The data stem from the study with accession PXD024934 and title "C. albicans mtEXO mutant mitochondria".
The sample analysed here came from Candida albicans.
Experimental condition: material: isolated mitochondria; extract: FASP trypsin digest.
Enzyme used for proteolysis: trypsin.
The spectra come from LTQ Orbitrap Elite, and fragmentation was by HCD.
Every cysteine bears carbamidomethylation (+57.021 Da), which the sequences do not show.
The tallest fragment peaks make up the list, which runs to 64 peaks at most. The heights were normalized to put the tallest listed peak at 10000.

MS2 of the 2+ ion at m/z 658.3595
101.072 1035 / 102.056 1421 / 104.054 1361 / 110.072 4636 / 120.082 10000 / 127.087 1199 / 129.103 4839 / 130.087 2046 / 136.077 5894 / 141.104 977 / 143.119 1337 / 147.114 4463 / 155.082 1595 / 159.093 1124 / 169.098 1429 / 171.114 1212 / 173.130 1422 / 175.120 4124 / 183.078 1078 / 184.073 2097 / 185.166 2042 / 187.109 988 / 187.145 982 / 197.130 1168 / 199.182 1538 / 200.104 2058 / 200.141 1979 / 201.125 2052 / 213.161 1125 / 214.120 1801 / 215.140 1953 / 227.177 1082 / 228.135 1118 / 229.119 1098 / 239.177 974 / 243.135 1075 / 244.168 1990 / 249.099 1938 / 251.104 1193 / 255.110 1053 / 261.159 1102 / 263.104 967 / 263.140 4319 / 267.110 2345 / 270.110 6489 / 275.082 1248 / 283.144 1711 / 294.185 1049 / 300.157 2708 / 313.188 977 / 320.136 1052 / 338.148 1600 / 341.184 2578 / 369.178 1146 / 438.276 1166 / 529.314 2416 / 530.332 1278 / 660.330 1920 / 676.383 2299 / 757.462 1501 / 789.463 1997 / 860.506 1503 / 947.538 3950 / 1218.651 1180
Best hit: PGDVSALFPSGLR
Match confidence: 99%
Also possible: none
Modified residues: none
Explained intensity: 31%
Cleavage: one end was not made by the enzyme
Interpreted peaks:
175.120: y1
529.314: y5
676.383: y6
789.463: y7
860.506: y8
947.538: y9
1218.651: y12
155.082: b2
270.110: b3
369.178: b4
127.087: a2
341.184: a4
120.082: immonium F